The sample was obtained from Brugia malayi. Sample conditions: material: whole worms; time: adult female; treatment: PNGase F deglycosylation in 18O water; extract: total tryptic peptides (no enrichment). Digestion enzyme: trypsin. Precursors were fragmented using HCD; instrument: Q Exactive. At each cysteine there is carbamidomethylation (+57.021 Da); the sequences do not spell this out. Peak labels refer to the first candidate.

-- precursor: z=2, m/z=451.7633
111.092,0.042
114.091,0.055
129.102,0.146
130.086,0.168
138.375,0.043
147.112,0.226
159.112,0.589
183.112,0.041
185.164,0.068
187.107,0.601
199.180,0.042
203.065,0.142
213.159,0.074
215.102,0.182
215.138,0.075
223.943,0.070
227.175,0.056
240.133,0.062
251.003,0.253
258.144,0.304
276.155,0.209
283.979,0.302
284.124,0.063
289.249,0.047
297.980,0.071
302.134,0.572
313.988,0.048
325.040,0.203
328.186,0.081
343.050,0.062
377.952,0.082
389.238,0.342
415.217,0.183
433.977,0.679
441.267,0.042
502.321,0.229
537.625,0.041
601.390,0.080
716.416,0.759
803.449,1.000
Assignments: 147.11 [y1 +K] | 276.16 [y2 +E] | 389.24 [y3 +L] | 502.32 [y4 +I] | 601.39 [y5 +V] | 716.42 [y6 +D] | 803.45 [y7 +S] | 187.11 [b2 +VS] | 302.13 [b3 +D] | 129.10 [y1-H2O] | 130.09 [y1-NH3] | 258.14 [y2-H2O] | 284.12 [b3-H2O] | 159.11 [a2] | 185.16 [internal VI-CO] | 199.18 [internal IL-CO] | 203.07 [internal SD] | 213.16 [internal VI] | 215.10 [internal DV] | 227.18 [internal IL] | 328.19 [internal DVI] | 415.22 [internal SDVI] | 441.27 [internal DVIL]
Putative IDs:
- VSDVILEK, probability 0.99
Modified residues: none | Formula: C40H71N9O14 | Calculated mass: 901.5120 Da | Intensity explained: 74% | Bonds covered: 7 of 7 | Order not shown by the fragments: none